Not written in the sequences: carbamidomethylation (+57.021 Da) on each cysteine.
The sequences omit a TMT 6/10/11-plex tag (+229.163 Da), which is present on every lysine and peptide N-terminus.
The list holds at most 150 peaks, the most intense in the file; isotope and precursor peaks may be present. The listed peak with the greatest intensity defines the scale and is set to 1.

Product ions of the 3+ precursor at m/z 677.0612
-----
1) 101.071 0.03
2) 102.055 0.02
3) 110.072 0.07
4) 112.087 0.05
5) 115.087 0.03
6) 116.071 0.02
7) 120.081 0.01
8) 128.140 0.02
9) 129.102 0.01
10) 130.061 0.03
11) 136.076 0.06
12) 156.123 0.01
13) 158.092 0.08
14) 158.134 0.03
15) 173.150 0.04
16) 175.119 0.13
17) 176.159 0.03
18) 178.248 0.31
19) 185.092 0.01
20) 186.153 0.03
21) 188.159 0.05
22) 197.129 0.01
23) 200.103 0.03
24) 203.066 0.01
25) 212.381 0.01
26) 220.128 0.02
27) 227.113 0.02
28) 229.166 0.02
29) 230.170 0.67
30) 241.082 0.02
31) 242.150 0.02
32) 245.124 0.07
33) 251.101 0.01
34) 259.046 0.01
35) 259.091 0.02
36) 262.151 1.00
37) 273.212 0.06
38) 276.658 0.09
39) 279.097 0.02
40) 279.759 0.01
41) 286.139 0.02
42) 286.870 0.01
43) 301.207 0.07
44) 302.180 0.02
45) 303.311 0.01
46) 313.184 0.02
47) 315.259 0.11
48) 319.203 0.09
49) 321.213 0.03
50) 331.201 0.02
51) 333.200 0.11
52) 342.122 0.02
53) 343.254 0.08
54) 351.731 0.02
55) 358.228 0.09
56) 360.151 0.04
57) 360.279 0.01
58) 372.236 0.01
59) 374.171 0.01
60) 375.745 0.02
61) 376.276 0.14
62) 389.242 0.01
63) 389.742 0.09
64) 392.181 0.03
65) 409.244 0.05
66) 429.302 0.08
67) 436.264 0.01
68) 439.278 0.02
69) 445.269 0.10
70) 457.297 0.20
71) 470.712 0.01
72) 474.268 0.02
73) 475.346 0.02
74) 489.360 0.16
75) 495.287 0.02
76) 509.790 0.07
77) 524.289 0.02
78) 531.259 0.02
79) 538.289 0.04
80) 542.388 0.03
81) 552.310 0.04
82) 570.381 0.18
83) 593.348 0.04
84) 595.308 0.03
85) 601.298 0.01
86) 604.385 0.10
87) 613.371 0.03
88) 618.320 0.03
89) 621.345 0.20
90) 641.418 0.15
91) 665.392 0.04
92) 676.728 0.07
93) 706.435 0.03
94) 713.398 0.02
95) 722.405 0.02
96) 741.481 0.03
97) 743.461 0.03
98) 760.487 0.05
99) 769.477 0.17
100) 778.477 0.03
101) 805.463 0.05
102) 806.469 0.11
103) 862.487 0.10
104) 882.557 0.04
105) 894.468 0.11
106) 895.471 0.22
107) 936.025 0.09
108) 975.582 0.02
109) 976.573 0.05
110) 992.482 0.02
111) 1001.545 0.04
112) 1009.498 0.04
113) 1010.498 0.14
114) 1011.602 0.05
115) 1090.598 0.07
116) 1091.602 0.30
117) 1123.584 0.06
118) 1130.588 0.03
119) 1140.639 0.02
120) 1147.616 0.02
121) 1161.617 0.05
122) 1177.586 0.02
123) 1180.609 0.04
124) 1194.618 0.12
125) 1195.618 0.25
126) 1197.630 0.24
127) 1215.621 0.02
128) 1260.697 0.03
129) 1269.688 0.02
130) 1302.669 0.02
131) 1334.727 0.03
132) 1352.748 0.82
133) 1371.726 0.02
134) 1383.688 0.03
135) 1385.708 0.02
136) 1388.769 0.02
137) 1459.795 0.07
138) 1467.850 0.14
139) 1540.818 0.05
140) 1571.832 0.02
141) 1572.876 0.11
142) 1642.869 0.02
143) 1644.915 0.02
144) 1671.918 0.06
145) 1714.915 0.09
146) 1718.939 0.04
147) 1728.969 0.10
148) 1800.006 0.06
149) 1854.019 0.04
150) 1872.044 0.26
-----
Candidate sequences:
  AGVLAQLEEERDLK, 0.99
Modified residues: only the fixed ones; Error: -0.2 ppm; Cleavages seen: 13 of 13; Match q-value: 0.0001; Organism: Homo sapiens; Order not fixed by the main ion series: none
Ions assigned: {"376.276": "y1", "489.360": "y2", "604.385": "y3", "760.487": "y4", "445.269": "y5^2", "509.790": "y6^2", "1147.616": "y7", "1260.697": "y8", "1388.769": "y9", "1459.795": "y10", "1572.876": "y11", "1728.969": "y13", "301.207": "b1", "358.228": "b2", "457.297": "b3", "570.381": "b4", "641.418": "b5", "769.477": "b6", "882.557": "b7", "1011.602": "b8", "1140.639": "b9", "1269.688": "b10", "713.398": "b11^2", "1540.818": "b12", "743.461": "y4-NH3", "372.236": "y4-NH3^2", "436.264": "y5-H2O^2", "1001.545": "y6-NH3", "1130.588": "y7-NH3", "1371.726": "y9-NH3", "273.212": "a1", "429.302": "a3", "542.388": "a4", "741.481": "a6", "101.071": "immonium Q", "102.055": "immonium E", "112.087": "immonium R-NH3", "230.170": "intact tag", "128.140": "tag reporter"}

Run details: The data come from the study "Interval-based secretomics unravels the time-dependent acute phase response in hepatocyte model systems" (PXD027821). The sample was taken from Homo sapiens. Conditions of this sample: material: secretome (cell culture supernatant). Proteins were proteolysed with trypsin. Data were collected on Q Exactive.